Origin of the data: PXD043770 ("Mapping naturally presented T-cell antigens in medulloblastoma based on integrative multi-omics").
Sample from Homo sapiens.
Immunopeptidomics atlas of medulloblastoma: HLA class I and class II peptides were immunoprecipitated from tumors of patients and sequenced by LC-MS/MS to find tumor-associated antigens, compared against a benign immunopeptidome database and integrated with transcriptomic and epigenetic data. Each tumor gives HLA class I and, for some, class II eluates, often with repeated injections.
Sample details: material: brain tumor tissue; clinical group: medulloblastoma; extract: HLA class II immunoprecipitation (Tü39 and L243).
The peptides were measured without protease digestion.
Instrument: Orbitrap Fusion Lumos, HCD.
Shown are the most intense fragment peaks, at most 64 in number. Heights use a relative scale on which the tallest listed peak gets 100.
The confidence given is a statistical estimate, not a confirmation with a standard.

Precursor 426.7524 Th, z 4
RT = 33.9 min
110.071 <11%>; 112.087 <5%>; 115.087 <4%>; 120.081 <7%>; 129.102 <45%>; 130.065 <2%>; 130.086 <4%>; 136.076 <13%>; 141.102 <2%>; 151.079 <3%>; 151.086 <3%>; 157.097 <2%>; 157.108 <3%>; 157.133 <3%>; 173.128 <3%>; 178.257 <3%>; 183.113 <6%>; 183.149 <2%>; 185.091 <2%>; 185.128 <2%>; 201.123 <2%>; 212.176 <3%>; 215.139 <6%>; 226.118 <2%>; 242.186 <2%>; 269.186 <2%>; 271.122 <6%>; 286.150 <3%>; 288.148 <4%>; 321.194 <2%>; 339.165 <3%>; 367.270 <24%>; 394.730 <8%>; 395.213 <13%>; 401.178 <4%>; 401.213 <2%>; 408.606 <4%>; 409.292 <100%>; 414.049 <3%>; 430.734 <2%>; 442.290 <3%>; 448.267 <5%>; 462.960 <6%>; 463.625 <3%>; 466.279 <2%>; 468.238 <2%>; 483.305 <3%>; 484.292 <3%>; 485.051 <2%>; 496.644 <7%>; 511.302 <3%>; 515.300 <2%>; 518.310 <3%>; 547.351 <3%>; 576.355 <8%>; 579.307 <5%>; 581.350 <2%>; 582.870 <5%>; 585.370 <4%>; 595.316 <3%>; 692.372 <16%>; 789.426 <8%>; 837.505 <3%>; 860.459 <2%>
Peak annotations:
- 112.087: Imm-R-NH3
- 136.076: Imm-Y
- 185.091: b2-CH4SO
- 395.213: y6^2
- 430.734: y7^2
- 448.267: y3-H2O
- 466.279: y3
- 595.316: y4
- 692.372: y5
- 789.426: y6
- 860.459: y7
First choice: TM[+15.9949]KIKIIAPPERKY (probable, 90%)
Modifications: oxidation on M2; Formula: C78H134N20O20S; Monoisotopic mass: 1702.9804 Da; Precursor mass error: +0.1 ppm; Cleavages seen: 5 of 13; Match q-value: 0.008; Order taken from the database: T1-I7, R12-Y14